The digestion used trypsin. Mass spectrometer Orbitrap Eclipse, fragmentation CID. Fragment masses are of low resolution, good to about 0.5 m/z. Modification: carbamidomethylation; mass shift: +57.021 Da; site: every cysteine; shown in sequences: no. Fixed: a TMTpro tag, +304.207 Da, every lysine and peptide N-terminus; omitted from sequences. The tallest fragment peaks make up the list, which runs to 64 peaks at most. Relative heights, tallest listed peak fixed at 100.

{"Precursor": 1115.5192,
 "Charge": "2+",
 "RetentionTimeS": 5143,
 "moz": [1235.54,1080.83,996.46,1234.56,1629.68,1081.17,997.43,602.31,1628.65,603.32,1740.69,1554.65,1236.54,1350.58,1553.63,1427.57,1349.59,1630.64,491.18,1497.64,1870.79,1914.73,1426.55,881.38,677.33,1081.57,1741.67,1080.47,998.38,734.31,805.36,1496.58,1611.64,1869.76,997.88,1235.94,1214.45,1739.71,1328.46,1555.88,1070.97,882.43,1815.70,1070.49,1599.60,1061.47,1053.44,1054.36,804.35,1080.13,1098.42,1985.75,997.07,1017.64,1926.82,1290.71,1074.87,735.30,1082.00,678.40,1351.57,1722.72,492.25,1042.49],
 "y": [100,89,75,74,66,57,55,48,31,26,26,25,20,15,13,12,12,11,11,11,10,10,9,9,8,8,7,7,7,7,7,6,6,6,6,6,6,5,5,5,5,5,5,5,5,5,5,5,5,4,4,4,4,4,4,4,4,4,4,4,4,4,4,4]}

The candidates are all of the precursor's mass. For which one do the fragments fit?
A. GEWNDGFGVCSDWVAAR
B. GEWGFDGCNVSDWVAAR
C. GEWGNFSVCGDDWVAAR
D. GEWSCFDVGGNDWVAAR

B
Counting the matched b and y ions gives 8 for A, 16 for B, 9 for C and 7 for D.

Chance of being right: 99%
Fragment annotation:
* 491.18 = b2
* 492.25 = b2 13C
* 602.31 = y5
* 677.33 = b3
* 678.40 = b3 13C
* 734.31 = b4
* 735.30 = b4 13C
* 804.35 = y7
* 881.38 = b5
* 882.43 = b5 13C
* 996.46 = b6
* 1053.44 = b7
* 1234.56 = y11
* 1349.59 = y12
* 1426.55 = b10
* 1553.63 = y14
* 1611.64 = b12-NH3
* 1628.65 = b12
* 1722.72 = y15-NH3
* 1739.71 = y15